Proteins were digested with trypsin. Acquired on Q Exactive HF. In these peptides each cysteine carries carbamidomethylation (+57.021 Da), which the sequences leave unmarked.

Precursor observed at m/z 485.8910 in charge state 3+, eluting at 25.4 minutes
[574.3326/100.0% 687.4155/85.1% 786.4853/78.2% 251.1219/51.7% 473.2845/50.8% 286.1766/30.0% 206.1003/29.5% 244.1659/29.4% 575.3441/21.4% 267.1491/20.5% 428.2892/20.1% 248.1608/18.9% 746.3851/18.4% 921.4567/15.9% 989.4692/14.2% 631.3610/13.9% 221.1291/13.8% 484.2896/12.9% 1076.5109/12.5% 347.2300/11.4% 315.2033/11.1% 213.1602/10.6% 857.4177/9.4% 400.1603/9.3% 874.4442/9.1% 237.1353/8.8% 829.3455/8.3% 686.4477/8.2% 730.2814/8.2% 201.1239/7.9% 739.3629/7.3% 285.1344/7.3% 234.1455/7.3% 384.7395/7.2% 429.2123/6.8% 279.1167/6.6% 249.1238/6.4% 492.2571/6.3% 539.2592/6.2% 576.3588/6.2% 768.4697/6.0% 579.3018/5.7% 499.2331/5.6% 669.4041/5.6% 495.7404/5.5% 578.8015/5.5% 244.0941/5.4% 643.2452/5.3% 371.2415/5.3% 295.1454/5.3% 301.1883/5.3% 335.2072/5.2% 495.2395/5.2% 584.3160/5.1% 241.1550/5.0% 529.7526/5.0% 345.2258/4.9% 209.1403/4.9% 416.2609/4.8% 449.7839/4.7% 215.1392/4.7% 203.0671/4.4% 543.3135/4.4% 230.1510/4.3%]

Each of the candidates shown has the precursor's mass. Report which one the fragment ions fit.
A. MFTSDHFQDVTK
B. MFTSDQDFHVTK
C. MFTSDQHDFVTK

B = MFTSDQDFHVTK.

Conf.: 0.99
Peak identities: [(230.1510, "y2-H2O"), (248.1608, "y2"), (251.1219, "a2"), (279.1167, "b2"), (347.2300, "y3"), (400.1603, "int(DFH)"), (429.2123, "y7-NH3²⁺"), (484.2896, "y4"), (495.2395, "y8²⁺"), (495.7404, "y8²⁺ iso1"), (499.2331, "int(DFHV)"), (529.7526, "y9-H2O²⁺"), (631.3610, "y5"), (746.3851, "y6"), (857.4177, "y7-NH3"), (874.4442, "y7"), (989.4692, "y8"), (1076.5109, "y9")]